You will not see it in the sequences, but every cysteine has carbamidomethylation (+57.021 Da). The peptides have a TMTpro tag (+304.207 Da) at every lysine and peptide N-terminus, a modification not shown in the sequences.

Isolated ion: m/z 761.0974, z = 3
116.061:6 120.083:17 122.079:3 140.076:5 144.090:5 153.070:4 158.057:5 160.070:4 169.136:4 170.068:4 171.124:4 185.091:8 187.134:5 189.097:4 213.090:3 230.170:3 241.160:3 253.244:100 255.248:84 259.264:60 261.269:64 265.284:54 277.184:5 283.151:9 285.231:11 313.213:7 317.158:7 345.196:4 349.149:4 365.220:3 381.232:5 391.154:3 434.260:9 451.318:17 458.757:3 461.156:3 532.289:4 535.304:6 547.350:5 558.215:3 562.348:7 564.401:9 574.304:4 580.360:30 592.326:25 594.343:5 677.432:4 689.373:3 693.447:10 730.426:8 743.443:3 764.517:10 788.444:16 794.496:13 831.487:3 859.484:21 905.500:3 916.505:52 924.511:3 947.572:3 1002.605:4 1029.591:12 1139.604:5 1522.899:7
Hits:
1. ETGPVAGILDTETLEK - confident
Calculated monoisotopic mass: 2280.2710 Da | Precursor mass error: -0.3 ppm | Matched intensity: 28% | Bond coverage: 13 of 15 | Precursor neutral mass: 2280.270 Da | Cleavage: one end was not made by the enzyme
Fragment assignments:
451.318 → y1 +K
580.360 → y2 +E
693.447 → y3 +L
794.496 → y4 +T
1139.604 → y7 +DTE
924.511 → y15++
434.260 → b1 +E
535.304 → b2 +T
592.326 → b3 +G
689.373 → b4 +P
788.444 → b5 +V
859.484 → b6 +A
916.505 → b7 +G
1029.591 → b8 +I
562.348 → y2-H2O
831.487 → a6

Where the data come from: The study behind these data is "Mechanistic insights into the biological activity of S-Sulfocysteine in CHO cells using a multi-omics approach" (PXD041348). Sample source (organism): Cricetulus griseus. The sample: run type: fraction series; strain: CHO-K1 GS; material: cells; extract: tryptic peptides, high pH reversed-phase fraction; fraction: fraction 2. The protein sample was treated with trypsin for digestion. Instrument for these spectra: timsTOF Pro.